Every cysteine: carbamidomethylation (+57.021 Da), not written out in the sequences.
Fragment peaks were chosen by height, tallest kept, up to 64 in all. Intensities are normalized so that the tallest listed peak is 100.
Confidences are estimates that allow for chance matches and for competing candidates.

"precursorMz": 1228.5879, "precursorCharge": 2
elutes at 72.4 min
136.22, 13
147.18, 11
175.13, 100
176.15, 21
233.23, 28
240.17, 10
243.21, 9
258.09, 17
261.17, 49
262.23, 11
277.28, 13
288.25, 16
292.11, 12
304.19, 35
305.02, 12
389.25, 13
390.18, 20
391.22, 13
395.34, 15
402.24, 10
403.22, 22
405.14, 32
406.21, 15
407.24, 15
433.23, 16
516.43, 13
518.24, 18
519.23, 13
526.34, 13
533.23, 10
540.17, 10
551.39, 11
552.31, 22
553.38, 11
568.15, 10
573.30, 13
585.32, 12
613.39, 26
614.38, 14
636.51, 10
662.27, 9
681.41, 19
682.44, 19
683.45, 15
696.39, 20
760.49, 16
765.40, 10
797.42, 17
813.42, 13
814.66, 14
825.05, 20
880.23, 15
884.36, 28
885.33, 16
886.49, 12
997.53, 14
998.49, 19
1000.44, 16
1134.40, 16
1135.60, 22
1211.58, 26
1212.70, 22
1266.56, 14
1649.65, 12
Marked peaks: y1 +R = 175.13 | y3 +VD = 389.25 | y4 +H = 526.34 | y5 +S = 613.39 | y7 +AE = 813.42 | y8 +A = 884.36 | y9 +L = 997.53 | b2 +IF = 261.17 | b3 +E = 390.18 | b4 +Q = 518.24 | b5 +Y = 681.41 | b2-H2O = 243.21 | a2 = 233.23 | y5 M+1 = 614.38 | y8 M+1 = 885.33
Sequences that fit:
1. IFEQYQPDAVMHLAAESHVDR, 0.99
PTMs: none
Chemical formula: C108H162N30O34S
Calculated monoisotopic mass: 2455.1590 Da
Explained intensity: 33%
Cleavages seen: 11 of 20
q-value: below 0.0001
Observed mass: 2455.161 Da

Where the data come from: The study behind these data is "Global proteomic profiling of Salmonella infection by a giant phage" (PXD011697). The analysed material came from Salmonella phage SPN3US. Sample conditions: material: cells; medium: M9CA medium with glucose. Proteins were digested with trypsin. The data come from Orbitrap Fusion Lumos. Fragment masses are of low resolution, good to about 0.5 m/z.